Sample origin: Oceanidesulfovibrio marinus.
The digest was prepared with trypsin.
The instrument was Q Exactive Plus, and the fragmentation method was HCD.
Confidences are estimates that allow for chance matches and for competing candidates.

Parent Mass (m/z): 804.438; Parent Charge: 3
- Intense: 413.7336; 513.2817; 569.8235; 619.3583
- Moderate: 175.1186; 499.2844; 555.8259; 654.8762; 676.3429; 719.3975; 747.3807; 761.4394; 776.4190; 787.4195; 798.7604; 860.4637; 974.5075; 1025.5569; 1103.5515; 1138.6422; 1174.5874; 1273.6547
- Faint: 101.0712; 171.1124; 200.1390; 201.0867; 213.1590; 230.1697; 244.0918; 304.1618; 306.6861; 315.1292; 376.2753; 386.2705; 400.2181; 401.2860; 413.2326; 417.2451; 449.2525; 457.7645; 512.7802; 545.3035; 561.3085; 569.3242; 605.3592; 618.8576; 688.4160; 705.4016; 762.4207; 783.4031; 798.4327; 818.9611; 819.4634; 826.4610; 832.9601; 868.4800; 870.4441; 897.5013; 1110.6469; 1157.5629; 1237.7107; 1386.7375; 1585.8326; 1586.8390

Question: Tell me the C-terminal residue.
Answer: R = arginine.

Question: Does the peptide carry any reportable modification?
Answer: Yes, namely a TMT 6/10/11-plex tag on the N-terminus.

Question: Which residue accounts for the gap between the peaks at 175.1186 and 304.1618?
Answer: The residue mass of glutamate (E) is 129.0426, which matches the gap of 129.0432.

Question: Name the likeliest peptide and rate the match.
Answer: [TMT6plex]-RPEVDAQLVAENIAMQLER
Confidence in the match: 0.99
Lower-ranked matches: none

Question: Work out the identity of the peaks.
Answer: {"immonium Q": 101.07, "internal-VA": 171.11, "y1": 175.12, "internal-AE": 201.09, "internal-LV": 213.16, "intact tag": 230.17, "internal-EN": 244.09, "y2": 304.16, "b3 2+": 306.69, "internal-DAQ": 315.13, "b1": 386.27, "y3-NH3": 400.22, "b5 2+": 413.73, "y3": 417.25, "b6 2+": 449.25, "b7 2+": 513.28, "y4": 545.30, "b8-NH3 2+": 561.31, "b8 2+": 569.82, "b9 2+": 619.36, "b10 2+": 654.88, "y5": 676.34, "b11 2+": 719.40, "y6": 747.38, "b12 2+": 776.42, "precursor-H2O 3+": 798.43, "precursor-NH3 3+": 798.76, "b5": 826.46, "b13 2+": 832.96, "y7": 860.46, "b14 2+": 868.48, "b6": 897.50, "y8": 974.51, "b7": 1025.56, "y9": 1103.55, "a8": 1110.65, "b8": 1138.64, "y10-NH3": 1157.56, "y10": 1174.59, "b9": 1237.71, "y11": 1273.65, "y12": 1386.74, "y14": 1585.83, "y14 M+1": 1586.84}

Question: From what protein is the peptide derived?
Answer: Small ribosomal subunit protein uS3 (rpsC, A0A6P1ZF95), residues 107 to 125.

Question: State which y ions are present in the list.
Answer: y1, y2, y3, y4, y5, y6, y7, y8, y9, y10, y11, y12 and y14.

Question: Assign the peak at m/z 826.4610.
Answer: The peak at m/z 826.4610 is the ion b5, which here means the first 5 residues (RPEVD), charge 1+.

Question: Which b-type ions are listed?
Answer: b1, b3, b5, b6, b7, b8, b9, b10, b11, b12, b13 and b14.